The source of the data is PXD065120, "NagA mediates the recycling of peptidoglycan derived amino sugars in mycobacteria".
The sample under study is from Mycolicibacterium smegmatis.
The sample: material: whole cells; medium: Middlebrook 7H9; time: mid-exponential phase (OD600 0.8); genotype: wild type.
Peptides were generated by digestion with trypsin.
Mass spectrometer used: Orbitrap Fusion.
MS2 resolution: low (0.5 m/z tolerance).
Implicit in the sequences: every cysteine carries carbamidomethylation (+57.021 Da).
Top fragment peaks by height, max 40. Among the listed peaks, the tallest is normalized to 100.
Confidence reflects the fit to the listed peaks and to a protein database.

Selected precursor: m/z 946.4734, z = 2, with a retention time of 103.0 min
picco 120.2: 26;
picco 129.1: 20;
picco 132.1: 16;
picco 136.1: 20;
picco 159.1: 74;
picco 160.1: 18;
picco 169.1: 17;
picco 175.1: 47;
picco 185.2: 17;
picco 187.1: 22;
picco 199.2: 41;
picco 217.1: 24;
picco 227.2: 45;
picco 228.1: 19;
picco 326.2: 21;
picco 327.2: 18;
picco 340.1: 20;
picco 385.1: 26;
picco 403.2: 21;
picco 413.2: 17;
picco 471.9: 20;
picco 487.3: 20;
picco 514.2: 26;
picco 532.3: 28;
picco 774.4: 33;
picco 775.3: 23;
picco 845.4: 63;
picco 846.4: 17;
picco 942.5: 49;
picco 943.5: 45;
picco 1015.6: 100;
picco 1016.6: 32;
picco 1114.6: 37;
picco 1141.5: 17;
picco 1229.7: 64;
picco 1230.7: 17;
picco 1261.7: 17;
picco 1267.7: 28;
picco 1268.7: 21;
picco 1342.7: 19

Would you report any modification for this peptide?
Modifications to report: none.

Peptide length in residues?
A total of 19 residues.

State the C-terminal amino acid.
Arginine (R)

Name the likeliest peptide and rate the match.
EGFSEIDVAVASAEAIGAR (confidence 99%)

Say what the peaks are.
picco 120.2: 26 [F immonium];
picco 129.1: 20 [?];
picco 132.1: 16 [?];
picco 136.1: 20 [?];
picco 159.1: 74 [a_2];
picco 160.1: 18 [?];
picco 169.1: 17 [b_2-H2O];
picco 175.1: 47 [y_1];
picco 185.2: 17 [?];
picco 187.1: 22 [b_2];
picco 199.2: 41 [?];
picco 217.1: 24 [?];
picco 227.2: 45 [?];
picco 228.1: 19 [?];
picco 326.2: 21 [?];
picco 327.2: 18 [?];
picco 340.1: 20 [?];
picco 385.1: 26 [?];
picco 403.2: 21 [b_4-H2O];
picco 413.2: 17 [?];
picco 471.9: 20 [?];
picco 487.3: 20 [y_5];
picco 514.2: 26 [?];
picco 532.3: 28 [b_5-H2O];
picco 774.4: 33 [y_8];
picco 775.3: 23 [?];
picco 845.4: 63 [y_9];
picco 846.4: 17 [y_9+i];
picco 942.5: 49 [?];
picco 943.5: 45 [?];
picco 1015.6: 100 [y_11];
picco 1016.6: 32 [y_11+i];
picco 1114.6: 37 [y_12];
picco 1141.5: 17 [?];
picco 1229.7: 64 [y_13];
picco 1230.7: 17 [y_13+i];
picco 1261.7: 17 [?];
picco 1267.7: 28 [?];
picco 1268.7: 21 [?];
picco 1342.7: 19 [y_14]

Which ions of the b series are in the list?
b2.

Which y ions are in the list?
y1, y5, y8, y9, y11, y12, y13 and y14.

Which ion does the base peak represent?
The ion at m/z 1015.6 is y_11, corresponding to the last 11 residues (AVASAEAIGAR), charge 1+.